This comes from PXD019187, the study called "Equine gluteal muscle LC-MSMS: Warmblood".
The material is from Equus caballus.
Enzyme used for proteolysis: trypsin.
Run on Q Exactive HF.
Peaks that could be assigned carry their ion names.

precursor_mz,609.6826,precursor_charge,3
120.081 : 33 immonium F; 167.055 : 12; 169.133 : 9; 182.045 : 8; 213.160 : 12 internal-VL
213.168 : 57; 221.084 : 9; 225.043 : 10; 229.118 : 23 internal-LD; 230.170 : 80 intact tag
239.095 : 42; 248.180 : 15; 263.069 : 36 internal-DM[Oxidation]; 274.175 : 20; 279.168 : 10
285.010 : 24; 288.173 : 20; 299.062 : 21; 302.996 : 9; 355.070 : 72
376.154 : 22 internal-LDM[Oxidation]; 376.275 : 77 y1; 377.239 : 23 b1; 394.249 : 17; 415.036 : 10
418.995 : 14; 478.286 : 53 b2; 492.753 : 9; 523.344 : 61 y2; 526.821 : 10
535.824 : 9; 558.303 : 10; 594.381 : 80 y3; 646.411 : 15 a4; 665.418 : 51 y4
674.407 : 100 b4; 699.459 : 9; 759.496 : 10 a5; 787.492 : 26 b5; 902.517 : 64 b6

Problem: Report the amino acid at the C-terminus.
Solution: Lysine [K].

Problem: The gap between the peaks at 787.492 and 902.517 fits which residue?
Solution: Observed 115.025, residue mass 115.027, matched to aspartate (D).

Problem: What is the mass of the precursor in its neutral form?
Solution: Multiplying (m/z − 1.00728) by 3 gives a neutral mass of 1826.026 Da.

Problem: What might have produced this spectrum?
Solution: [TMT6plex]-FTPVLDM[Oxidation]LAAFK[TMT6plex] (0.99)

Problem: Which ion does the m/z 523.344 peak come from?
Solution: The peak at m/z 523.344 is the ion y2, which here means the last 2 residues (FK), charge 1+.

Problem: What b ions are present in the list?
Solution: b1, b2, b4, b5 and b6.

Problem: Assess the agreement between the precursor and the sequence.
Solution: theoretical_mz=609.6879; error=-8.6 ppm.

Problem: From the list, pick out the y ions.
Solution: y1, y2, y3 and y4.